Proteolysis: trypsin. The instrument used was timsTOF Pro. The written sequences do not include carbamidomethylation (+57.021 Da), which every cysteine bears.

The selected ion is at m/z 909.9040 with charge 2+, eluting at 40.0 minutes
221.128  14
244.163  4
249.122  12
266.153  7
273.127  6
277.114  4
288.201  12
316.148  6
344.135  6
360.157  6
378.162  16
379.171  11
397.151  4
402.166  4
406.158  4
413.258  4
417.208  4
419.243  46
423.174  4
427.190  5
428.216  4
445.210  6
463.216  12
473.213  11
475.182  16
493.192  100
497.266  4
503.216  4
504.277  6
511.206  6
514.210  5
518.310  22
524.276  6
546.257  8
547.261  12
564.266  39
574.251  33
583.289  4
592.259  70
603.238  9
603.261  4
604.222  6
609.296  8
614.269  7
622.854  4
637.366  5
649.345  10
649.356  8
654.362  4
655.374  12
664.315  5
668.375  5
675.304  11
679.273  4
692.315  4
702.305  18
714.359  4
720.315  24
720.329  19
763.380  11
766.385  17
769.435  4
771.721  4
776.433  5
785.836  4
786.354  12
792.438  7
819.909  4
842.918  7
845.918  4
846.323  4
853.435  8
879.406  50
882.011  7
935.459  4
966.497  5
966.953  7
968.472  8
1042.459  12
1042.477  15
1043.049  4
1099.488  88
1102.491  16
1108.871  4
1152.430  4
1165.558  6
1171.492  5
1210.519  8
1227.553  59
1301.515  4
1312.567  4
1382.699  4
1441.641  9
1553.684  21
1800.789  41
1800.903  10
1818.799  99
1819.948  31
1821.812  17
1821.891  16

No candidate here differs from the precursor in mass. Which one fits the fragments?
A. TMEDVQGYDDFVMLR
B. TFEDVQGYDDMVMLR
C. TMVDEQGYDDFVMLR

TFEDVQGYDDMVMLR, labeled B.

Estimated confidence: 0.99
Assigned peaks: 288.201 [y2], 419.243 [y3], 518.310 [y4], 649.356 [y5], 879.406 [y7], 1042.477 [y8], 1099.488 [y9], 1227.553 [y10], 614.269 [y10^2+], 1441.641 [y12], 785.836 [y13^2+], 249.122 [b2], 378.162 [b3], 493.192 [b4], 592.259 [b5], 720.315 [b6], 1301.515 [b11], 1210.519 [y10-NH3], 1553.684 [y13-NH3], 360.157 [b3-H2O], 475.182 [b4-H2O], 574.251 [b5-H2O], 702.305 [b6-H2O], 1152.430 [b10-H2O], 221.128 [a2], 564.266 [a5], 1818.799 [precursor]